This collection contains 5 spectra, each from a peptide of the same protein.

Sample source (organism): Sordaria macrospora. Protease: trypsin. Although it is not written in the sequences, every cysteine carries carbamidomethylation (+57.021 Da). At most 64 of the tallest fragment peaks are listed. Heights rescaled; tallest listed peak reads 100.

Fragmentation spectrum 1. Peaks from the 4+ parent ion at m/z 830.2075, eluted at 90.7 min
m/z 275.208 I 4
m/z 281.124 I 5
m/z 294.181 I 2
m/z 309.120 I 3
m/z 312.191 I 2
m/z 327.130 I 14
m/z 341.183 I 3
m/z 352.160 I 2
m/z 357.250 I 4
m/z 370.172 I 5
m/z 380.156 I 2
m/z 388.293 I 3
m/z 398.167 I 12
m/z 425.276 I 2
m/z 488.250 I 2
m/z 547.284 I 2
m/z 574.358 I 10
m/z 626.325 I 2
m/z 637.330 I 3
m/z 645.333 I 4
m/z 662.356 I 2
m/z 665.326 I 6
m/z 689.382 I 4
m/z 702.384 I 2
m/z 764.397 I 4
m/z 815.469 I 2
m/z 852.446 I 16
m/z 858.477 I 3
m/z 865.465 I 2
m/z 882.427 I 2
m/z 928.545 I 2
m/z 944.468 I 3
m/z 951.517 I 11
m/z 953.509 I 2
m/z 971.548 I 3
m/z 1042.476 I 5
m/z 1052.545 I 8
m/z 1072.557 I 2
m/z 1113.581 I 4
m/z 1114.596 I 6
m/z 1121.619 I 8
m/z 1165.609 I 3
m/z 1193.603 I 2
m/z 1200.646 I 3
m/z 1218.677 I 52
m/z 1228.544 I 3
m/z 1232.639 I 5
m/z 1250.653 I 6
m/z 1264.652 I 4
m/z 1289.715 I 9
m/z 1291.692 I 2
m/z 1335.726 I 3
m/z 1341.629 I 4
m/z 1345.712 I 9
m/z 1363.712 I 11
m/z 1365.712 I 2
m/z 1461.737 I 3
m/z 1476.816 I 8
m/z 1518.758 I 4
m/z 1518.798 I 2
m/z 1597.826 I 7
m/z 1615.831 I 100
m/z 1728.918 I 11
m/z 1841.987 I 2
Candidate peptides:
1. AVSTFGVDKFPTLILLPGGDAPGLVYDGEIKK	very high, 99%
Annotation: 275.208: y2, 294.181: internal-PTL-H2O, 312.191: internal-PTL, 327.130: internal-PGGD, 341.183: b4-H2O, 388.293: y3, 398.167: internal-PGGDA, 425.276: internal-PTLI, 488.250: b5-H2O, 574.358: y5, 662.356: b7, 689.382: y6, 852.446: y7, 951.517: y8, 1052.545: b10, 1121.619: y10, 1200.646: y11-H2O, 1218.677: y11, 1232.639: b12-H2O, 1250.653: b12, 1289.715: y12, 1335.726: a13, 1345.712: b13-H2O, 1363.712: b13, 1461.737: y14, 1476.816: b14, 1518.798: y15, 1597.826: y16-H2O, 1615.831: y16, 1728.918: y17, 1841.987: y18

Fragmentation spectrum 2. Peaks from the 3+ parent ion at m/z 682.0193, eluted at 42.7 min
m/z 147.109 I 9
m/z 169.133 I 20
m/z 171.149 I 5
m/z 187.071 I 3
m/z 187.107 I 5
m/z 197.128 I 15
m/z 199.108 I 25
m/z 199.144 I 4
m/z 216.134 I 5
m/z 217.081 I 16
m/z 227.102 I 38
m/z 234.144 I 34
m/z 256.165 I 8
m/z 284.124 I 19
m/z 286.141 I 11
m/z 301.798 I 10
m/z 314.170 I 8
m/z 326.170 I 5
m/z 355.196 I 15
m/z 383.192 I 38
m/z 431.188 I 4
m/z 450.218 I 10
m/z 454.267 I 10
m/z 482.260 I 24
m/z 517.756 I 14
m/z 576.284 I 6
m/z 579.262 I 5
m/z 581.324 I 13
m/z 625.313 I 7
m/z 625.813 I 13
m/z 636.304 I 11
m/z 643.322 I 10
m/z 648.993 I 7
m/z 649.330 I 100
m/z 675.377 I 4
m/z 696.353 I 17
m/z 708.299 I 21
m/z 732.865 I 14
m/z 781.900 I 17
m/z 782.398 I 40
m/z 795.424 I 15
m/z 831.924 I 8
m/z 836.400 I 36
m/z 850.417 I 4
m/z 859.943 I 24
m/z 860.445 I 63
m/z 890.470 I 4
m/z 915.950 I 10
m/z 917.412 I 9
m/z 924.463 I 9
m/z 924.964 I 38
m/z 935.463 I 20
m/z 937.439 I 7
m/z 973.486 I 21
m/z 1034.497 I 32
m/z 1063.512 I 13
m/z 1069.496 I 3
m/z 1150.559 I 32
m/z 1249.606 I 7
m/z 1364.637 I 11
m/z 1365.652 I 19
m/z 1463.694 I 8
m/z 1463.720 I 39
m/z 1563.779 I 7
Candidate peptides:
1. VPEGVVVDVSQVKEESESK	very high, 99%
Annotation: 169.133: a2, 197.128: b2, 216.134: y2-H2O, 234.144: y2, 256.165: internal-GVV, 284.124: internal-PEG, 286.141: internal-EGV, 314.170: internal-VVD, 326.170: b3, 355.196: a4, 383.192: b4, 450.218: y4, 454.267: a5, 482.260: b5, 579.262: y5, 581.324: b6, 625.313: y11 2+, 648.993: y18 3+, 708.299: y6, 781.900: y14 2+, 795.424: b8, 836.400: y7, 859.943: y16 2+, 915.950: y17-NH3 2+, 924.463: y17 2+, 935.463: y8, 1063.512: y9, 1150.559: y10, 1364.637: y12, 1463.720: y13

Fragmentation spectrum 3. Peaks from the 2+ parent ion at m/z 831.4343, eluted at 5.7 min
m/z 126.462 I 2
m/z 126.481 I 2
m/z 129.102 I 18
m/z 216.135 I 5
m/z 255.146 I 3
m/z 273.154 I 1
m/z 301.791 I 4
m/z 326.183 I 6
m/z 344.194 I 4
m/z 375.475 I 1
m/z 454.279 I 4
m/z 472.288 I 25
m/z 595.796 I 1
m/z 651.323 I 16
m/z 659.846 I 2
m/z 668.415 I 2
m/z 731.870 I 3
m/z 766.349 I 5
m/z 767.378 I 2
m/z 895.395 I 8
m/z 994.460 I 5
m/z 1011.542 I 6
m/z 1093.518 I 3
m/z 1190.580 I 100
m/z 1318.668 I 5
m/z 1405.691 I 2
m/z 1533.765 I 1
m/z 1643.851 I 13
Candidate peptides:
1. KAGSKPVVEDYQGQR	very high, 99%
Annotation: 216.135: internal-SK, 255.146: internal-GSK-H2O, 273.154: internal-GSK, 326.183: b4-H2O, 344.194: b4, 454.279: b5-H2O, 472.288: b5, 595.796: y10 2+, 651.323: y5, 659.846: y11 2+, 668.415: b7, 731.870: y13 2+, 766.349: y6, 767.378: y14 2+, 895.395: y7, 994.460: y8, 1011.542: b10, 1093.518: y9, 1190.580: y10, 1318.668: y11, 1405.691: y12, 1533.765: y14

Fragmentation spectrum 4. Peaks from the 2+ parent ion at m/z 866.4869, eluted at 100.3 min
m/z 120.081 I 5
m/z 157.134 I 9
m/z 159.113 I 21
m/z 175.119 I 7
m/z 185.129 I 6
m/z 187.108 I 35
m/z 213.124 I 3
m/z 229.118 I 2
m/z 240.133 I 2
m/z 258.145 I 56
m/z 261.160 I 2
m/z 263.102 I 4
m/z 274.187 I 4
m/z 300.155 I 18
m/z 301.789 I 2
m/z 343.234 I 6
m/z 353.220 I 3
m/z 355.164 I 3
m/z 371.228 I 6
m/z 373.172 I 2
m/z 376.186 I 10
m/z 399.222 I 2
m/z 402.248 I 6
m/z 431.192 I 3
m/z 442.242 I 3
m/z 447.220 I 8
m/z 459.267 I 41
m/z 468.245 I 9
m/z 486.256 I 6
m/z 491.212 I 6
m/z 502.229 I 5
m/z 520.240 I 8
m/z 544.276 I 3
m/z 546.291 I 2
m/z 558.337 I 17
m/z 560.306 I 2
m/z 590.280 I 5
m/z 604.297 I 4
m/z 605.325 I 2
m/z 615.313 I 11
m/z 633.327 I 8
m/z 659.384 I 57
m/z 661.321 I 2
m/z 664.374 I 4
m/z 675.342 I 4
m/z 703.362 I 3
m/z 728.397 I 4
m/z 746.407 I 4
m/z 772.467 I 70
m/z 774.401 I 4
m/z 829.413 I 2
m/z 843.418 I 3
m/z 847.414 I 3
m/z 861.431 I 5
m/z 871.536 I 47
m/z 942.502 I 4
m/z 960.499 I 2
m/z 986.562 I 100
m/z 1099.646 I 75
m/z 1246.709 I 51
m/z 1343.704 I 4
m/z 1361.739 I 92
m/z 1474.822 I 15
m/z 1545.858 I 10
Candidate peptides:
1. SVAIDFLDVITVGQVR	very high, 99%
Annotation: 120.081: F immonium, 157.134: internal-AI-CO, 159.113: a2, 175.119: y1, 185.129: internal-AI, 187.108: b2, 229.118: internal-ID, 240.133: b3-H2O, 258.145: b3, 261.160: internal-FL, 263.102: internal-DF, 274.187: y2, 300.155: internal-AID, 343.234: a4, 353.220: b4-H2O, 371.228: b4, 376.186: internal-IDF, 399.222: internal-VAID, 402.248: y3, 442.242: y4-NH3, 447.220: internal-AIDF, 459.267: y4, 468.245: b5-H2O, 486.256: b5, 491.212: internal-DFLD, 558.337: y5, 605.325: a6, 615.313: b6-H2O, 633.327: b6, 659.384: y6, 728.397: b7-H2O, 746.407: b7, 772.467: y7, 843.418: b8-H2O, 861.431: b8, 871.536: y8, 942.502: b9-H2O, 960.499: b9, 986.562: y9, 1099.646: y10, 1246.709: y11, 1361.739: y12, 1474.822: y13, 1545.858: y14

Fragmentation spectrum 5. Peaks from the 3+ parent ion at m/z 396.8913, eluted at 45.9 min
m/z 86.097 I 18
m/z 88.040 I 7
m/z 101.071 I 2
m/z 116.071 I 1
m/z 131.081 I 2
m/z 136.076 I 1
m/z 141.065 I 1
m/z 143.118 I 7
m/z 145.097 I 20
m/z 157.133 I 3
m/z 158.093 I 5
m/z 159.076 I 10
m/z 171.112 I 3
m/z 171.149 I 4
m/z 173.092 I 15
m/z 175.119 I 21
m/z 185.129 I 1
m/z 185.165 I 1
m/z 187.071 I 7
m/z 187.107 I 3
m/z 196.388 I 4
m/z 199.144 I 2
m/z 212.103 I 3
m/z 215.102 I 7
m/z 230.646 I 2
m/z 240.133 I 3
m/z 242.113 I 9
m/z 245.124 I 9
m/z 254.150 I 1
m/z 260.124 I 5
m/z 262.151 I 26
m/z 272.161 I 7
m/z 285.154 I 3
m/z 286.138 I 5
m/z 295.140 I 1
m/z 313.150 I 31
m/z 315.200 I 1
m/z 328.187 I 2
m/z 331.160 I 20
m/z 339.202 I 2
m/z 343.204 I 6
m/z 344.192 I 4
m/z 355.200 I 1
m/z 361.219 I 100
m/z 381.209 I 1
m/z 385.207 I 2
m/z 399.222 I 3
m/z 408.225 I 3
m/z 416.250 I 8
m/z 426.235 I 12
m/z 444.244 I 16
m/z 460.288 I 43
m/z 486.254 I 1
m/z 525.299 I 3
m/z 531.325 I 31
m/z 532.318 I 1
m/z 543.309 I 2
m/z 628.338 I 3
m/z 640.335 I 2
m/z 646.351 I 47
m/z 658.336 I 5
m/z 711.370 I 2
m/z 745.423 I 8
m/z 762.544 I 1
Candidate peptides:
1. TASAIVDAVVSR	very high, 99%
Annotation: 86.097: L/I immonium, 88.040: D immonium, 131.081: internal-AS-CO, 141.065: internal-AS-H2O, 143.118: internal-AV-CO, 145.097: a2, 157.133: internal-AI-CO, 158.093: y1-NH3, 159.076: internal-AS, 171.112: internal-AV, 171.149: internal-VV-CO, 173.092: b2, 175.119: y1, 185.129: internal-AI, 187.071: internal-DA, 187.107: internal-VS, 199.144: internal-VV, 215.102: internal-VD, 230.646: y4 2+, 242.113: b3-H2O, 245.124: y2-NH3, 254.150: internal-SAI-H2O, 260.124: b3, 262.151: y2, 272.161: internal-SAI, 286.138: internal-VDA, 313.150: b4-H2O, 328.187: internal-IVD, 331.160: b4, 344.192: y3-NH3, 361.219: y3, 385.207: internal-VDAV, 399.222: internal-AIVD, 416.250: a5, 426.235: b5-H2O, 444.244: b5, 460.288: y4, 525.299: b6-H2O, 531.325: y5, 543.309: b6, 628.338: y6-H2O, 640.335: b7-H2O, 646.351: y6, 658.336: b7, 711.370: b8-H2O, 745.423: y7

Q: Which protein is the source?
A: protein disulfide-isomerase (SMACR_01494, A0A8S8ZG83).

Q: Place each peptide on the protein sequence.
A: KAGSKPVVEDYQGQR (115-129), TASAIVDAVVSR (130-141), SVAIDFLDVITVGQVR (182-197), AVSTFGVDKFPTLILLPGGDAPGLVYDGEIKK (203-234), VPEGVVVDVSQVKEESESK (446-464).

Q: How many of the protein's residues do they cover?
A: 18% (94 of 534 residues).